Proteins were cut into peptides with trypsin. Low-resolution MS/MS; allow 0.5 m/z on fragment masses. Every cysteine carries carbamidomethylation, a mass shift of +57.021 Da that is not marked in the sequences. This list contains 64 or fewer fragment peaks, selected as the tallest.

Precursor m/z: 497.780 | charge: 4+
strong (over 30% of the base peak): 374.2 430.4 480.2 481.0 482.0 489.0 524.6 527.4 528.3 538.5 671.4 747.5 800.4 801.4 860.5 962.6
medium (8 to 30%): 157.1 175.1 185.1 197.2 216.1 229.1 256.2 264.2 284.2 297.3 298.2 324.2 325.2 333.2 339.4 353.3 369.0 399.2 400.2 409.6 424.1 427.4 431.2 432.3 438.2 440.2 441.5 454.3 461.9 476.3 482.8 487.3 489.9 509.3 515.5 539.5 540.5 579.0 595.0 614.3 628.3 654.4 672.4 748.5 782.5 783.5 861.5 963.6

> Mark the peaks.
333.2 = y2 +WK, 430.4 = y3 +P, 527.4 = y4 +P, 264.2 = y4++, 614.3 = y5 +S, 671.4 = y6 +G, 800.4 = y7 +E, 216.1 = b2 +SK, 540.5 = b5 +PAR, 369.0 = b7++ +VP, 962.6 = b9 +PE, 482.0 = b9++, 538.5 = b10++ +L, 595.0 = b11++ +L, 654.4 = y6-NH3, 528.3 = y4 M+1, 672.4 = y6 M+1, 963.6 = b9 M+1

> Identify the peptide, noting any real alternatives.
#1 SKPARVPPELLEGSPPWK 99%

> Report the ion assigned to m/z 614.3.
m/z 614.3 = y5; the last 5 residues (SPPWK), charge 1+.

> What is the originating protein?
Microtubule-associated protein (Map4, A0A0G2JFH2), residues 59 to 76.

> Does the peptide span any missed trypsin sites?
The count is 1, after R5.

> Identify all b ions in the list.
b2, b5, b7, b9, b10 and b11.